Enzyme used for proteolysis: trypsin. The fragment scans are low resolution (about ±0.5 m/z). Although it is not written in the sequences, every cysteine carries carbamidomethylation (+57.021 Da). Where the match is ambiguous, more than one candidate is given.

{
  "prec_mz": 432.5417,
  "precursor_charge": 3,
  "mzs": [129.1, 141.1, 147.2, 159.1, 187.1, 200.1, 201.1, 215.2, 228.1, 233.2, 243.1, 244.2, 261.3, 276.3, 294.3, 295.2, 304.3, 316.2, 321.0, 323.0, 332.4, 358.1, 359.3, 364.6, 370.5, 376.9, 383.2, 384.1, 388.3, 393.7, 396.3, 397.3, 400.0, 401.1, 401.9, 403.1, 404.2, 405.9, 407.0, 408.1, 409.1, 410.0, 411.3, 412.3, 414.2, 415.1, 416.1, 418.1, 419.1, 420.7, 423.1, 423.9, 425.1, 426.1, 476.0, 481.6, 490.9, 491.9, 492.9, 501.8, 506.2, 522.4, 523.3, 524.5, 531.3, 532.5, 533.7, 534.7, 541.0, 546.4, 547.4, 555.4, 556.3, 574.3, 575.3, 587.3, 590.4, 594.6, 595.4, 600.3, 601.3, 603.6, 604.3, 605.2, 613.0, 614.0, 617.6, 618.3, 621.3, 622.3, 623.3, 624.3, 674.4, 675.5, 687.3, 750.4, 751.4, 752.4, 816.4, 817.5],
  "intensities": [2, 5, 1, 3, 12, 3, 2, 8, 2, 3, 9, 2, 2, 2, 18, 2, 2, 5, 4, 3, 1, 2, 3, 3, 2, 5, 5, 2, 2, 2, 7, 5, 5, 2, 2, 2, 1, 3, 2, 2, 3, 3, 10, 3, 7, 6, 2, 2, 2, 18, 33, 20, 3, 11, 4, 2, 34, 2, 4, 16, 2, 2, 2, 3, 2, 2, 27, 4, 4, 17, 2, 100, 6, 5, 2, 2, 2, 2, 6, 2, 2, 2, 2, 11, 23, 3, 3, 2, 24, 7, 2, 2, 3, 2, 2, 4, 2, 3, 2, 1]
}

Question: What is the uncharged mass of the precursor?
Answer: The expression (m/z − 1.00728) × 3 evaluates to 1294.603 Da.

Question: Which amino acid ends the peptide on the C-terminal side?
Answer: K (lysine).

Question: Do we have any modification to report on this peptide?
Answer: None.

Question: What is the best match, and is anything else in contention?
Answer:
* ADEIDKTNDFK (near certain, 99%)

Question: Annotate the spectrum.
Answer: 555.4: y(9)^2, 490.9: y(8)^2, 613.0: y(10)^2, 294.3: y(2), 546.4: y(9)-H2O^2, 501.8: b(9)^2, 187.1: b(2), 411.3: b(4)-H2O, 316.2: b(3), 752.4: y(6), 412.3: b(4)-H2O 13C, 523.3: y(4)

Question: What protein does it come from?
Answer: Isovaleryl-CoA dehydrogenase, mitochondrial (CGI_10020389, K1R8B2), residues 63 to 73; the same sequence is also encoded elsewhere (other genes: 4).

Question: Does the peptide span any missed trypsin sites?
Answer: 1, after K6.

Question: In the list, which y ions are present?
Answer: y2, y4, y6, y8, y9 and y10.